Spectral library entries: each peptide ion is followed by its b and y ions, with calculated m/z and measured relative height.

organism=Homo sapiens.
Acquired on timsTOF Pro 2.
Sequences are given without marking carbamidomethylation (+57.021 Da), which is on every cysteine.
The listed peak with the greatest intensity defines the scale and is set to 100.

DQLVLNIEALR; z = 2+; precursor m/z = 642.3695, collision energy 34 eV
244.093 83 b2
357.177 80 b3
359.240 57 y3
456.245 56 b4
488.283 26 y4
569.329 33 b5
601.367 100 y5
715.410 84 y6
828.494 59 y7
927.562 56 y8
1040.646 61 y9

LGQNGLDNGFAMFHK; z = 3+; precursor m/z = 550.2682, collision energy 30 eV
431.240 42 y3
562.281 73 y4
633.318 64 y5
675.817 85 y12^2
768.357 77 y14^2
837.408 59 y7
869.411 31 b9
1179.562 59 y10
1236.583 100 y11

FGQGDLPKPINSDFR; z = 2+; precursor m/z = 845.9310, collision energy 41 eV
322.187 58 y2
437.214 43 y3
618.288 100 b6
843.436 33 b8
848.426 43 y7
976.521 37 y8
1073.574 20 y9
1186.658 36 y10
1358.706 16 y12
1369.675 18 b13

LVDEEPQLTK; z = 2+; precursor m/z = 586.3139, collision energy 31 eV
213.160 27 b2
328.187 25 b3
457.229 25 b4
586.272 32 b5
586.356 70 y5
715.398 18 y6
811.383 34 b7
844.441 27 y7
924.467 36 b8
959.468 100 y8
1025.515 24 b9
1058.536 22 y9